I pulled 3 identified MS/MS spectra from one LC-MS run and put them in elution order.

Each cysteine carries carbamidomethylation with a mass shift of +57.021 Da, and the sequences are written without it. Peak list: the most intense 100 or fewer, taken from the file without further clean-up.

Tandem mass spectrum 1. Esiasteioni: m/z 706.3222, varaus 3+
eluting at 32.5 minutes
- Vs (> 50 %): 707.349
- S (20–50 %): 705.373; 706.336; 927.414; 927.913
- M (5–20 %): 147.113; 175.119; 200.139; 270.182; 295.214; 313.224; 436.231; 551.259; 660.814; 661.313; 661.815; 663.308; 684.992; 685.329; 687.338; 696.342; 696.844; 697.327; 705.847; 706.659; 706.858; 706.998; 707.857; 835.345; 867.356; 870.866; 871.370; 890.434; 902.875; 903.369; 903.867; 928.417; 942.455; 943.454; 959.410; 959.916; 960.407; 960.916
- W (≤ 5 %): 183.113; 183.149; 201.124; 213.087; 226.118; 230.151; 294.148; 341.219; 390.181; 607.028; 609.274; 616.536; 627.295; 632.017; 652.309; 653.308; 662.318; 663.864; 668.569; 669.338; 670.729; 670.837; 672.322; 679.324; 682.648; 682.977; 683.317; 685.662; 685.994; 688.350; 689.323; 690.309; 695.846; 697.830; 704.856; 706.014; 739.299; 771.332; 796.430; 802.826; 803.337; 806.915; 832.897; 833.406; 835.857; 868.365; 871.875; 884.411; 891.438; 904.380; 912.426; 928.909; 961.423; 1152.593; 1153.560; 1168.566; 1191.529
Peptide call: AKLAEQAERYDDMAACM[Oxidation]K
How sure: fairly high, 90%
Also possible: -
Precursor error: +2.8 ppm
Intensity explained: 31%
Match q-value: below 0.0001
Order taken from the database: A1-K2, Q6-C16
Fragment assignments: y1 147.113 | y2 294.148 | y13(2+) 802.826 | y14(2+) 867.356 | y15(2+) 902.875 | y16(2+) 959.410 | b2 200.139 | b3 313.224 | y2-64 230.151 | y3-64 390.181 | y15-64(2+) 870.866 | y16-64(2+) 927.414 | b2-17 183.113 | b3-18 295.214 | parent-64(3+) 684.992 | parent-64(3+) 13C 685.329 | parent-64(3+) 13C2 685.662 | parent-64(3+) 13C3 685.994 | y15-64(2+) 13C 871.370 | y15-64(2+) 13C2 871.875 | y15(2+) 13C 903.369 | y15(2+) 13C2 903.867 | y16-64(2+) 13C 927.913 | y16-64(2+) 13C2 928.417 | y16(2+) 13C 959.916

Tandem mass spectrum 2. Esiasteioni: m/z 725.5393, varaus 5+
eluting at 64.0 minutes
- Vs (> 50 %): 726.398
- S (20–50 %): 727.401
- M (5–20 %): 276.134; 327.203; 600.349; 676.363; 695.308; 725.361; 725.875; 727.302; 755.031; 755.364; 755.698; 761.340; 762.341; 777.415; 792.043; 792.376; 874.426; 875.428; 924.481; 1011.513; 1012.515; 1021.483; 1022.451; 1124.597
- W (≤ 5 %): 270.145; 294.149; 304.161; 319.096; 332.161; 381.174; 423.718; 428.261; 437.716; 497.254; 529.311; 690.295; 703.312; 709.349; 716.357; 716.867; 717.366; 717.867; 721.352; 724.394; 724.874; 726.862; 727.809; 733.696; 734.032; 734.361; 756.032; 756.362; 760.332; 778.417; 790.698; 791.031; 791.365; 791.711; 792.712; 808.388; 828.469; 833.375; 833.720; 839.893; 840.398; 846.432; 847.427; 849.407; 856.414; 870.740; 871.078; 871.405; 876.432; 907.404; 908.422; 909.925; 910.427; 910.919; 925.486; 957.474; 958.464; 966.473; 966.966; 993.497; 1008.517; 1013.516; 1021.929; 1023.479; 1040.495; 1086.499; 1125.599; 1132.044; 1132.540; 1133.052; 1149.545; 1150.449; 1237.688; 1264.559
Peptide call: FRCPEALFQPCFLGMESCGIHETTFNSIM[Oxidation]K
How sure: fairly high, 90%
Also possible: -
Precursor error: +11.7 ppm
Intensity explained: 20%
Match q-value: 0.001
Order taken from the database: F1-E5, P10-H21, F25-I28, M29-K30
Fragment assignments: y2 294.149 | y6 755.364 | y7 856.414 | y8 957.474 | y9 1086.499 | b5 690.295 | b6 761.340 | b6(2+) 381.174 | b7 874.426 | b7(2+) 437.716 | b8 1021.483 | b9 1149.545 | y2-18 276.134 | b11-17(2+) 695.308 | a8 993.497 | y6 13C 756.362 | b6 13C 762.341 | b7 13C 875.428 | b7 13C2 876.432

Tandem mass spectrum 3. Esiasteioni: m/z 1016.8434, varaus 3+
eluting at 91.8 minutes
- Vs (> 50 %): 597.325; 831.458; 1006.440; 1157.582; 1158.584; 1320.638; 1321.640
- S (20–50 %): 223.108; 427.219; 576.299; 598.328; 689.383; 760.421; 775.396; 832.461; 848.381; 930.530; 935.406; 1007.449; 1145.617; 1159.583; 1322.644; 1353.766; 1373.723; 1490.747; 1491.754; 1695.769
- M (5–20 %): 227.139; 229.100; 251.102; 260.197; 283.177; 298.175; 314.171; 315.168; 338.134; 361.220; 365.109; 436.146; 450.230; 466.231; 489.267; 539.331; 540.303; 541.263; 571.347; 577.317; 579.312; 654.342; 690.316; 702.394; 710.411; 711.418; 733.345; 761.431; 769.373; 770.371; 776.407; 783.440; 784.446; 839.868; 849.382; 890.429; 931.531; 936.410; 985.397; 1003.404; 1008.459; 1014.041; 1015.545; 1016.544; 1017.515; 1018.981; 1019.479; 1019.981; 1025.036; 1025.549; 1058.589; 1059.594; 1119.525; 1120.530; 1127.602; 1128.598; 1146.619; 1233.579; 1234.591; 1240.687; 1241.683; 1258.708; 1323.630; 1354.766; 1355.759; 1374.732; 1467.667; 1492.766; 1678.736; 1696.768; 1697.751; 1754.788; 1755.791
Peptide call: VLELDNVKSEIIPMFSNLASDEQDSVR
How sure: high, 99%
Also possible: -
Precursor error: -1.2 ppm
Intensity explained: 24%
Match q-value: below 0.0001
Order taken from the database: V1-V7, K8-E10, P13-M14, F15-S16, E22-D24, S25-R27
Fragment assignments: y3 361.220 | y6 733.345 | y7 848.381 | y8 935.406 | y9 1006.440 | y10 1119.525 | y11 1233.579 | y13 1467.667 | y15 1695.769 | b7 783.440 | b10 1127.602 | b11 1240.687 | b12 1353.766 | y15-17 1678.736 | y15-17(2+) 839.868 | internal SNL 315.168 | b7 13C 784.446 | y7 13C 849.382 | y8 13C 936.410 | y9 13C 1007.449 | y9 13C2 1008.459 | y10 13C 1120.530 | b10 13C 1128.598 | y11 13C 1234.591 | b11 13C 1241.683 | b12 13C 1354.766 | b12 13C2 1355.759 | y15 13C 1696.768

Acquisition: The study's record names Homo sapiens and Mus musculus. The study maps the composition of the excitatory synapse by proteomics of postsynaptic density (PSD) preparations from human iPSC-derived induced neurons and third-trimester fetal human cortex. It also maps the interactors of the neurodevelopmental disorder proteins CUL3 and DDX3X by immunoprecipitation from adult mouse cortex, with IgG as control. PSD fractionation (sucrose/Triton/deoxycholate) or antibody immunoprecipitation from cortex lysate; SDS-PAGE, gel slices trypsin-digested, peptides extracted, stage-tip desalting; nanoLC (EASY-nLC1200) on Q Exactive Plus Orbitrap. Recorded for this sample: strain: hiPSC-derived induced neurons; material: induced neurons; time: 3 weeks; extract: postsynaptic density fraction. Proteolytic enzyme: trypsin. Fragmentation type: HCD.